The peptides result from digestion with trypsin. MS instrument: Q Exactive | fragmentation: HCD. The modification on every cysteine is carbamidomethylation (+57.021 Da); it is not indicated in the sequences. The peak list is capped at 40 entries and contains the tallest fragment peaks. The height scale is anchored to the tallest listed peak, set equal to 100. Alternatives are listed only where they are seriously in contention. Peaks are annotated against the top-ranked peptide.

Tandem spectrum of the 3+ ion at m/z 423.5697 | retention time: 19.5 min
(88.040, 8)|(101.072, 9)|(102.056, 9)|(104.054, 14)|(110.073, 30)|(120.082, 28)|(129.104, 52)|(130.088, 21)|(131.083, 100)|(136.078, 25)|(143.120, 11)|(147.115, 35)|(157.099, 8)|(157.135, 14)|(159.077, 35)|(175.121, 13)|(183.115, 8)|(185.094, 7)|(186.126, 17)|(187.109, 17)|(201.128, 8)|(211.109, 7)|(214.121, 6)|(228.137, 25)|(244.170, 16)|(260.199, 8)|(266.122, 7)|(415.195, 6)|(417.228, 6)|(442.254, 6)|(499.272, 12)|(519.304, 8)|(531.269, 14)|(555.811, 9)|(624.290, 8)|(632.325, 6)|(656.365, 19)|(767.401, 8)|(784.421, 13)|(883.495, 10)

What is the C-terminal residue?
K (lysine).

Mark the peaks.
y1	147.115
y2	260.199
y4	519.304
y5	656.365
y6	784.421
y7	883.495
y7++	442.254
y8++	499.272
y9++	555.811
b2	159.077
y1-H2O	129.104
y1-NH3	130.088
y6-NH3	767.401
a2	131.083
a3	244.170
int. NV-CO	186.126
int. NV	214.121
int. LN	228.137
immonium Q	101.072
immonium M	104.054
immonium H	110.073

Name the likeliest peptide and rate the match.
SALNVQHQMLK, firm, 99%

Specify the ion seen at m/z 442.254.
The peak at m/z 442.254 is the ion y7++, which here means the last 7 residues (VQHQMLK), charge 2+.

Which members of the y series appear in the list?
y1, y2, y4, y5, y6, y7, y8 and y9.

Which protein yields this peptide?
Golgi integral membrane protein 4 (GOLIM4, O00461), residues 112 to 122.

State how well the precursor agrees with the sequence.
The theoretical m/z is 423.5642, which gives an error of +13.0 ppm.